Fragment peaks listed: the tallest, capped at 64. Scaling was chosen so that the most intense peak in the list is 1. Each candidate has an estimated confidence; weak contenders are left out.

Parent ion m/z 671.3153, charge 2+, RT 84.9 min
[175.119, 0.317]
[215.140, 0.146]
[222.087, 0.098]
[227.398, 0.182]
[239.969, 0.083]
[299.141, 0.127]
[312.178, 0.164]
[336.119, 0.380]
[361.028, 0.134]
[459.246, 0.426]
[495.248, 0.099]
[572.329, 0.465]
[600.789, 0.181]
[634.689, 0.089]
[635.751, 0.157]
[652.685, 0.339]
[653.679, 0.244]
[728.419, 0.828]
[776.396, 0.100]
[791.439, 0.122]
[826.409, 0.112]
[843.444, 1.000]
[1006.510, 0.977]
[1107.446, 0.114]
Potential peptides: {"DGYYDGVIFHR": "99%"}
Mods: none; Matched intensity: 68%; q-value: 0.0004; Protein: peptidylprolyl isomerase (SPD_1367, A0A0H2ZLJ0); Position in protein: 317-327; Species: Streptococcus pneumoniae; Order taken from the database: D1-Y3, G6-V7
Identified fragments:
ion	m/z
y1	175.119
y2	312.178
y3	459.246
y4	572.329
y6	728.419
y7	843.444
y8	1006.510
b3	336.119
y8-NH3²⁺	495.248

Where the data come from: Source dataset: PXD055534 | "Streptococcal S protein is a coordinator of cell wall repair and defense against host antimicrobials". Sample: Streptococcus pneumoniae D39. Sample details: strain: D39; material: cell lysate; medium: C+Y medium; time: exponential phase (OD600 0.2); extract: GFP-Trap pull-down. Protease: trypsin. The experiment used Orbitrap Exploris 480 as its mass spectrometer.